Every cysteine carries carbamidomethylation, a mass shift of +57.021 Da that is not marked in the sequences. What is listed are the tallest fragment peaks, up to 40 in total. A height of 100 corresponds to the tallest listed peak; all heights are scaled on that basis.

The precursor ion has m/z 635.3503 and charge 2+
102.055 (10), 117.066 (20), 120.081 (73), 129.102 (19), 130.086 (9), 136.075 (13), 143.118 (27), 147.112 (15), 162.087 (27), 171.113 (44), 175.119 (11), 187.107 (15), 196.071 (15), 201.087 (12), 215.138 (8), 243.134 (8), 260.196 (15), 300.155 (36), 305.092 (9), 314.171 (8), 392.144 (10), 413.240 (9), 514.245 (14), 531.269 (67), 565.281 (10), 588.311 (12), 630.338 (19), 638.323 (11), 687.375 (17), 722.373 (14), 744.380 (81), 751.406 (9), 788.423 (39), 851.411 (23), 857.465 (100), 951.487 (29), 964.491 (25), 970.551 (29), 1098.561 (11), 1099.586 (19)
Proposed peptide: VAEILNVPQMR - almost certain
Mods: none | Theoretical neutral mass: 1268.6911 Da | Precursor mass error: -4.0 ppm | Bond coverage: 7 of 10 | Residues whose order the peaks leave open: V1-A2, P8-M10
Ions assigned:
175.12: y1
531.27: y4
630.34: y5
744.38: y6
857.47: y7
970.55: y8
1099.59: y9
171.11: b2
300.16: b3
413.24: b4
514.25: y4-NH3
143.12: a2
201.09: int AE
215.14: int EI-CO
243.13: int EI
314.17: int AEI
102.06: Imm-E
Likely also present: VAFYTVENIGR [z=2] - y5 588.31, y6 687.38, y7 788.42, y8 951.49, y9 1098.56

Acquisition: Taxon: Schistosoma mansoni. Sample conditions: material: esophageal fragment of adult worm; time: adult, 45 days after mouse infection. Digestion was done with trypsin. Acquisition was done on Q Exactive HF.